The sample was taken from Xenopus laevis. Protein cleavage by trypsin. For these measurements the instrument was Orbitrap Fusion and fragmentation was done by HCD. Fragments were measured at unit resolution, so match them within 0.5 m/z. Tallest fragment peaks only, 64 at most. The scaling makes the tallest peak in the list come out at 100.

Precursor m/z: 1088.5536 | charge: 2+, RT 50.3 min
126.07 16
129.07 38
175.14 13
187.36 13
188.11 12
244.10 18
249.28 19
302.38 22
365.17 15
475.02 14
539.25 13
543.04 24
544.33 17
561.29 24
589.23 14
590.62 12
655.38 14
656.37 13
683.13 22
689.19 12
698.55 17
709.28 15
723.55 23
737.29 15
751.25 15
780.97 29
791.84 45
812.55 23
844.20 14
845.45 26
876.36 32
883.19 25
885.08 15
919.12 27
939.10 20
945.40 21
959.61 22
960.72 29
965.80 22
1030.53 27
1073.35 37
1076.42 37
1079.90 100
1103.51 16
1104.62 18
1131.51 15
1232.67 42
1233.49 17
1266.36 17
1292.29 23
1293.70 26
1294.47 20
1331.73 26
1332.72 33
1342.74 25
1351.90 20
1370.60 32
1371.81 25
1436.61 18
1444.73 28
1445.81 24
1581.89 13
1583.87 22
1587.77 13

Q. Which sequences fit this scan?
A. GSLSSYHLVENLSTVNTAQR (firm)

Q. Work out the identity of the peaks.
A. 175.14 y(1), 589.23 y(5), 791.84 y(14)^2, 845.45 b(8), 876.36 y(8), 1073.35 b(10), 1079.90 p-H2O^2, 1103.51 y(10), 1232.67 y(11), 1233.49 y(11) iso1, 1331.73 y(12), 1370.60 b(13)-NH3, 1444.73 y(13), 1445.81 y(13) iso1, 1581.89 y(14), 1587.77 b(15)

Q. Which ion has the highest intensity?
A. The peak at m/z 1079.90 is assigned to p-H2O^2, which represents the whole peptide after loss of water.

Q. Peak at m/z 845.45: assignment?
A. The ion b(8) accounts for m/z 845.45: the first 8 residues (GSLSSYHL), charge 1+.

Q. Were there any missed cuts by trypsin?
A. Zero.